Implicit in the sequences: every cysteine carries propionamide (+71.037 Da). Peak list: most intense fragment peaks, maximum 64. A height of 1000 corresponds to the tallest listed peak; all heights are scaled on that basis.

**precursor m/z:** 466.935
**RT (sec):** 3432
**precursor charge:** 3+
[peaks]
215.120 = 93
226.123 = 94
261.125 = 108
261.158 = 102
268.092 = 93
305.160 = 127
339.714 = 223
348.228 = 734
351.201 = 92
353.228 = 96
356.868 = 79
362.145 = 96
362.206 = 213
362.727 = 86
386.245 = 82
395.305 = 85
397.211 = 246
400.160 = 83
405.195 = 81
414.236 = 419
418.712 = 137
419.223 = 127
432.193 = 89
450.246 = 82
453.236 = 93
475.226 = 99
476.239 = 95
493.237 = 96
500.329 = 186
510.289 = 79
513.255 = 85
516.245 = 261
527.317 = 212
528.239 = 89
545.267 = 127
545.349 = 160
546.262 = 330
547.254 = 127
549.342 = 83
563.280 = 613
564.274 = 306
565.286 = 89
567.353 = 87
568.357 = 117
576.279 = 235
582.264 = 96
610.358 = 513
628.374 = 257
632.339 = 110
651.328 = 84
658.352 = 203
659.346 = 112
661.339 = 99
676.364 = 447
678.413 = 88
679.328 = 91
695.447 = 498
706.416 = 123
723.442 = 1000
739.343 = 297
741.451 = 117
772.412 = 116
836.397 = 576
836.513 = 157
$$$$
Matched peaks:
723.442: b7
563.280: y5
610.358: b6
695.447: a7
676.364: y6
414.236: b4
397.211: b4-17
362.206: y3
527.317: b5
658.352: y6-18
545.267: y5-18
706.416: b7-17
261.158: y2
510.289: b5-17
Best match: KGDILT[Dehydrated]LLNSTNK, 0.80 / none of these, 0.20
Measured neutral mass: 1397.783 Da

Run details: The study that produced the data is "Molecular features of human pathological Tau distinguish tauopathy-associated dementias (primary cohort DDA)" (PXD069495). Species: Homo sapiens. Experimental condition: material: cerebral cortex; clinical group: Alzheimer disease; extract: sarkosyl-insoluble fraction. Cleavage enzyme: trypsin. Note that the instrument was timsTOF Pro.